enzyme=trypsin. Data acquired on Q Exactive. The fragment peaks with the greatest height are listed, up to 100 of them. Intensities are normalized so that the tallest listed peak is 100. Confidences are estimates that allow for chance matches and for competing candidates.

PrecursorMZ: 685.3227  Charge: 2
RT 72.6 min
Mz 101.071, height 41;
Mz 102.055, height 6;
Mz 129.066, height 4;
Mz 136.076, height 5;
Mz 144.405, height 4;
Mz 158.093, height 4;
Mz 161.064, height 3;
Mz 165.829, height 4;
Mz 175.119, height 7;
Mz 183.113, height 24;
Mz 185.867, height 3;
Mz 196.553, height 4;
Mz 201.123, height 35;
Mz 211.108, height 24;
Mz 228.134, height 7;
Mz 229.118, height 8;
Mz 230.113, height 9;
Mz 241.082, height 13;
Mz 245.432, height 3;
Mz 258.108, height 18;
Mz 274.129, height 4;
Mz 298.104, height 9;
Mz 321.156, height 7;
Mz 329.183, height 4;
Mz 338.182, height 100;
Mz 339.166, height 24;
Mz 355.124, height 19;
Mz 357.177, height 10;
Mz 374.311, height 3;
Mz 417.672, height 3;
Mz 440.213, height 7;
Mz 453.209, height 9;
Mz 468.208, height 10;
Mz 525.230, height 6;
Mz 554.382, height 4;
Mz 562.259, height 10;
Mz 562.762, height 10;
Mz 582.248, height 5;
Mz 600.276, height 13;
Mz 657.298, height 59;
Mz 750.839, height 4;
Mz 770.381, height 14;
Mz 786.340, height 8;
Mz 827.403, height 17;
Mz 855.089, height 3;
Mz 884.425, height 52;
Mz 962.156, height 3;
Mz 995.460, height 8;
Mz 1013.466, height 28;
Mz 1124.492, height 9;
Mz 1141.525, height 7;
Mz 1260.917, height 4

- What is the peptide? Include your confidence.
  EVQEGGLGFDYR (confidence 0.99)

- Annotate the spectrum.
  101.071 Imm-Q
102.055 a1
136.076 Imm-Y
158.093 y1-NH3
175.119 y1
201.123 a2
211.108 b2-H2O
228.134 int(VQ)
229.118 b2
230.113 int(QE-CO)
258.108 int(QE)
321.156 y2-NH3
329.183 a3
338.182 y2
339.166 b3-H2O
357.177 b3
453.209 y3
468.208 b4-H2O
525.230 b5-H2O
562.259 y10-H2O 2+
562.762 y10-H2O 2+ M+1
582.248 b6-H2O
600.276 y4
657.298 y5
827.403 y7
884.425 y8
995.460 y9-H2O
1013.466 y9
1124.492 y10-NH3
1141.525 y10

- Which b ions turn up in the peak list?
  b2 and b3.

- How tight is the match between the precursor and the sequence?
  Compared with the calculated m/z (685.3228), the error amounts to -0.1 ppm.

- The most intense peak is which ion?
  The peak at m/z 338.182 is assigned to y2, which represents the last 2 residues (YR), charge 1+.